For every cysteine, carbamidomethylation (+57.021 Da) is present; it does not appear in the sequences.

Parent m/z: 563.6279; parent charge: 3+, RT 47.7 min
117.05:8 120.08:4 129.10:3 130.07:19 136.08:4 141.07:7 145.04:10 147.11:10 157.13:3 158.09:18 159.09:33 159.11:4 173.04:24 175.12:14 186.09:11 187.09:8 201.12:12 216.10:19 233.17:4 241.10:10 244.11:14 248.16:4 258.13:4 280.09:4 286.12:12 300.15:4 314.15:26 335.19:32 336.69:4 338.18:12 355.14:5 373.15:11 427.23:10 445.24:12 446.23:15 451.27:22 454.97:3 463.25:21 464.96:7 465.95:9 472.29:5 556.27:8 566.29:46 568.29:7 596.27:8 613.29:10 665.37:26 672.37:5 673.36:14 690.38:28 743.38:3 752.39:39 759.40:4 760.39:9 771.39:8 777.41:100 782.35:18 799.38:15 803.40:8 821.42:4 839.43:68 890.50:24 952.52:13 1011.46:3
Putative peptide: NAQLEGWLSQVQSTK
Assignment confidence: 99%
Competing matches: none found
Modified residues: none
Elemental formula: C73H117N21O25
Calculated mass: 1687.8529 Da
Mass error: +5.3 ppm
Explained intensity: 59%
Source protein: Protein MEMO1 (MEMO1, Q9Y316)
Residues: 25-39
Order taken from the database: N1-A2, Q10-V11
Fragment matches: [(777.41, "y7"), (752.39, "y13 2+"), (159.09, "y3-H2O 2+"), (335.19, "y3"), (690.38, "y6"), (314.15, "b3"), (890.50, "y8"), (463.25, "y4"), (216.10, "int SQ"), (158.09, "a2"), (782.35, "b7-NH3"), (446.23, "y4-NH3"), (799.38, "b7"), (244.11, "int GW"), (673.36, "y6-NH3"), (445.24, "y4-H2O"), (201.12, "int LS"), (186.09, "b2"), (373.15, "int EGW"), (613.29, "b6"), (427.23, "b4"), (147.11, "y1"), (760.39, "y7-NH3"), (596.27, "b6-NH3"), (556.27, "b5"), (672.37, "y6-H2O"), (355.14, "int EGW-H2O"), (336.69, "y6-H2O 2+"), (248.16, "y2"), (759.40, "y7-H2O"), (300.15, "int LEG"), (129.10, "y1-H2O")]

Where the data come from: Sample origin: Homo sapiens. The peptide ions were fragmented by HCD.